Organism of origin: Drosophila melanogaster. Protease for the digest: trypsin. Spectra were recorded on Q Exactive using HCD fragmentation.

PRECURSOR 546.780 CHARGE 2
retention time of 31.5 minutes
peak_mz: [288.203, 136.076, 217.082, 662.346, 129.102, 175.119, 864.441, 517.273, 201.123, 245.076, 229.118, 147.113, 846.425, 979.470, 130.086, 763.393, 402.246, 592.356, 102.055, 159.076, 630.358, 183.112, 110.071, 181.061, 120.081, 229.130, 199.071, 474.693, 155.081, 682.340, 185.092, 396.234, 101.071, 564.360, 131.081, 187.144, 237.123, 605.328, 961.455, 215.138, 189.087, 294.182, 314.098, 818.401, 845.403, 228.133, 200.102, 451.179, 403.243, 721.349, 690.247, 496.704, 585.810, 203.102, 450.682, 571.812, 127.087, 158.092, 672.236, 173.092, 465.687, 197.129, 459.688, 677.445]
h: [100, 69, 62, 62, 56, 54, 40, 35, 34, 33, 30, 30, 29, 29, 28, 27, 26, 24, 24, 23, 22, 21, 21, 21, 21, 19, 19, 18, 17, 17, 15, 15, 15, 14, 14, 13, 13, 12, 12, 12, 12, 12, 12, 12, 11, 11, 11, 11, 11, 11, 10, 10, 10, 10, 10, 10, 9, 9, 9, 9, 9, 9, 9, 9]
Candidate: IDTTGTTDLR (99%)
Backbone bonds with an ion: 7 of 9; Source protein: ATP-dependent RNA helicase DHX33 (ath, Q9VL25); Measured neutral mass: 1091.545 Da; Order not fixed by the main ion series: T6-D8
What each peak is:
- y(1)-NH3+, 158.092
- y(1)+, 175.119
- a(2)+, 201.123
- b(2)+, 229.118
- y(2)+, 288.203
- y(5)+, 605.328
- y(6)+, 662.346
- y(7)+, 763.393
- y(8)-H2O+, 846.425
- y(8)+, 864.441
- y(9)-H2O+, 961.455
- y(9)+, 979.470